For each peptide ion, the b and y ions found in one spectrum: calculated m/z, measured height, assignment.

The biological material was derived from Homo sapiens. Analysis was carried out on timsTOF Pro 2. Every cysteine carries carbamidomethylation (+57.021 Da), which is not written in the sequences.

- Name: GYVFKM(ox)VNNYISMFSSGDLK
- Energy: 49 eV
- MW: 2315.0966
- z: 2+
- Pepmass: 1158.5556
#mass/charge;Intensity;assignment
1574.752;94;y14
1069.514;833;b9
971.450;1000;y9
841.428;719;b7
742.359;885;b6
606.309;438;y6
595.324;865;b5

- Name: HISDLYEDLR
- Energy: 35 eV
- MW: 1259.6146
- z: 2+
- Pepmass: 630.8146
#mass/charge;Intensity;assignment
1123.563;471;y9
1010.479;1000;y8
973.426;868;b8
923.447;423;y7
808.420;110;y6
729.357;234;b6
695.336;300;y5
566.293;348;b5
453.209;392;b4
338.182;330;b3
288.203;507;y2

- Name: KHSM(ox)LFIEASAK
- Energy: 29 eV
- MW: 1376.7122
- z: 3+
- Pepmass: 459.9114
#mass/charge;Intensity;assignment
765.414;517;y7
760.381;497;b6
618.346;1000;y6
616.311;550;b11++
613.313;275;b5
513.270;611;y9++
505.262;812;y5
500.229;577;b4
439.753;60;y8++
380.694;718;b6++
376.219;530;y4
305.182;470;y3
266.161;678;b2
218.150;665;y2

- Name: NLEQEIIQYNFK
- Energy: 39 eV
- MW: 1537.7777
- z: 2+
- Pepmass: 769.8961
#mass/charge;Intensity;assignment
1424.742;150;y11
1311.658;268;y10
1245.611;186;b10
1182.615;691;y9
1131.568;101;b9
1054.557;394;y8
968.505;157;b8
925.514;974;y7
840.446;273;b7
812.430;899;y6
727.362;358;b6
699.346;1000;y5
614.278;521;b5
571.287;353;y4
485.235;211;b4
408.224;613;y3
357.177;768;b3
294.181;250;y2
228.134;245;b2

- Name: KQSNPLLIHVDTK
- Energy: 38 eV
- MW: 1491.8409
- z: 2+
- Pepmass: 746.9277
#mass/charge;Intensity;assignment
1245.695;551;b11
1236.695;145;y11
1130.668;602;b10
1035.620;377;y9
1031.600;188;b9
894.541;725;b8
825.483;80;y7
781.457;341;b7
712.399;427;y6
599.315;667;y5
458.236;587;b4
363.187;1000;y3
344.193;471;b3
248.160;515;y2

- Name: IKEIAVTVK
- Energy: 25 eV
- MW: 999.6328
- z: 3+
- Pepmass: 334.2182
#mass/charge;Intensity;assignment
759.461;592;y7
630.419;521;y6
555.350;829;b5
517.334;834;y5
484.313;491;b4
446.297;237;y4
371.229;503;b3
347.229;1000;y3
246.181;668;y2
242.186;438;b2

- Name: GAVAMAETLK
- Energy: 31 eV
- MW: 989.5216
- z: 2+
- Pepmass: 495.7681
#mass/charge;Intensity;assignment
862.470;421;y8
763.402;1000;y7
692.365;777;y6
561.324;504;y5
490.287;669;y4
228.134;678;b3

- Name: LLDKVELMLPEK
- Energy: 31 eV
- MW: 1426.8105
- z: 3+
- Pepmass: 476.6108
#mass/charge;Intensity;assignment
1086.623;544;y9
958.528;640;y8
942.533;368;b8
859.459;781;y7
811.492;605;b7
730.417;702;y6
698.408;605;b6
657.870;710;y11++
617.333;474;y5
601.328;500;y10++
543.815;1000;y9++
528.312;79;b9++
486.292;597;y4
470.297;509;b4
373.208;816;y3

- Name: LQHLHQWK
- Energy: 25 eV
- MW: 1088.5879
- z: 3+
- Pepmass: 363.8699
#mass/charge;Intensity;assignment
848.453;271;y6
711.394;521;y5
629.352;444;b5
598.310;292;y4
488.759;785;y7++
472.248;507;b7++
424.730;792;y6++
379.209;1000;b3
333.192;639;y2